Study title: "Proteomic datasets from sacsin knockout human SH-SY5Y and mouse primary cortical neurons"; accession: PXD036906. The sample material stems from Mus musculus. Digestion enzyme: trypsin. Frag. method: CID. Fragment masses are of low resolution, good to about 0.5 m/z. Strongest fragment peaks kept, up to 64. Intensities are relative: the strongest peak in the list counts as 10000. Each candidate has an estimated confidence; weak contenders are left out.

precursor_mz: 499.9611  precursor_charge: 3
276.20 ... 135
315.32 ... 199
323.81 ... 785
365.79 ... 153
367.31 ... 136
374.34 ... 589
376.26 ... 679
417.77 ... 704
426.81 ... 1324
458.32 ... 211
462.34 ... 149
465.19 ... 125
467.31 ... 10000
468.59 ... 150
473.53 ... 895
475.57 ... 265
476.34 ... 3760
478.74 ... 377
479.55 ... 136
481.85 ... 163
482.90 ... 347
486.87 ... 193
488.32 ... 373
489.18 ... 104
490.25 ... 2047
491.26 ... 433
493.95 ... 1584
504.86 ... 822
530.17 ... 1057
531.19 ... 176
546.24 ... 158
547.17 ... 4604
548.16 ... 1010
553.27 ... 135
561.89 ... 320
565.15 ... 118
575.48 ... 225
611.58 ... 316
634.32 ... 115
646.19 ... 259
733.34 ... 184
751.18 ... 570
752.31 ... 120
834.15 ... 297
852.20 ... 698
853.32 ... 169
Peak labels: 374.34 = y(5)^2+, 417.77 = b(6)-18^2+, 426.81 = b(6)^2+, 467.31 = y(7)^2+, 476.34 = b(7)^2+, 490.25 = y(2), 491.26 = y(2) iso1, 504.86 = b(8)^2+, 530.17 = y(3)-17, 531.19 = y(3)-17 iso1, 547.17 = y(3), 548.16 = y(3) iso1, 561.89 = b(9)^2+, 646.19 = y(4), 751.18 = b(5), 752.31 = b(5) iso1, 852.20 = b(6), 853.32 = b(6) iso1
Best hit: [TMT6plex]-YTASVTVGNK[TMT6plex]
Match probability: 0.99
Mods: a TMT 6/10/11-plex tag on the N-terminus and a TMT 6/10/11-plex tag on K10; Elemental formula: C61[13C]8H114N14[15N]2O20; Precursor error: +0.7 ppm; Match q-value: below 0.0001; Neutral mass: 1496.861 Da